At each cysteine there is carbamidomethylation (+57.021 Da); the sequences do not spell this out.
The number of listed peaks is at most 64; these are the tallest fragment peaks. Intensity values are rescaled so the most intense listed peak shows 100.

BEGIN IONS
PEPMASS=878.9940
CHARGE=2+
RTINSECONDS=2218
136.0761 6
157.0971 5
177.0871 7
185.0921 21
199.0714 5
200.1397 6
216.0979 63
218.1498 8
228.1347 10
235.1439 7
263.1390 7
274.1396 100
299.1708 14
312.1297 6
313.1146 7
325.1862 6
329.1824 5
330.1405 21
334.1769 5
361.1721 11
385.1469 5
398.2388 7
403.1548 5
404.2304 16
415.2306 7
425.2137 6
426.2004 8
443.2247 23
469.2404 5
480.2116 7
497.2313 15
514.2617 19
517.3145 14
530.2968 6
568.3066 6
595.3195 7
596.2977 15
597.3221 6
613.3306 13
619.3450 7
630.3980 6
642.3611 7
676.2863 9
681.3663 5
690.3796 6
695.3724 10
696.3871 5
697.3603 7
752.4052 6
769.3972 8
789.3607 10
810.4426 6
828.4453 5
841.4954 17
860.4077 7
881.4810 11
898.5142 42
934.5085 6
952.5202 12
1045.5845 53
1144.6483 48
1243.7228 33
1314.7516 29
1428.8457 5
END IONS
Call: NTNLAVVFGPNLLWAK - 0.99
PTMs: none
Formula: C83H129N21O21
Calculated monoisotopic mass: 1755.9672 Da
Error: +3.6 ppm
Order taken from the database: N1-T2, P10-N11, A15-K16
Annotated peaks:
199.0714  b2-NH3
200.1397  y2-H2O
216.0979  b2
218.1498  y2
228.1347  internal NL
299.1708  internal NLA
312.1297  b3-H2O
313.1146  b3-NH3
325.1862  internal PNL
329.1824  internal TNL
330.1405  b3
398.2388  internal NLAV
404.2304  y3
415.2306  a4
425.2137  b4-H2O
426.2004  b4-NH3
443.2247  b4
497.2313  b5-NH3
514.2617  b5
517.3145  y4
595.3195  b6-H2O
596.2977  b6-NH3
613.3306  b6
630.3980  y5
695.3724  b7-NH3
841.4954  y7
881.4810  y8-NH3
898.5142  y8
1045.5845  y9
1144.6483  y10
1243.7228  y11
1314.7516  y12

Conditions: Organism: Homo sapiens. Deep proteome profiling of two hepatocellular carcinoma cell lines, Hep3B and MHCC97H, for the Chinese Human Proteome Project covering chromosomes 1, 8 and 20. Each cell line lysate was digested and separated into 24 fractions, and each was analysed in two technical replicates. Fragmented using HCD.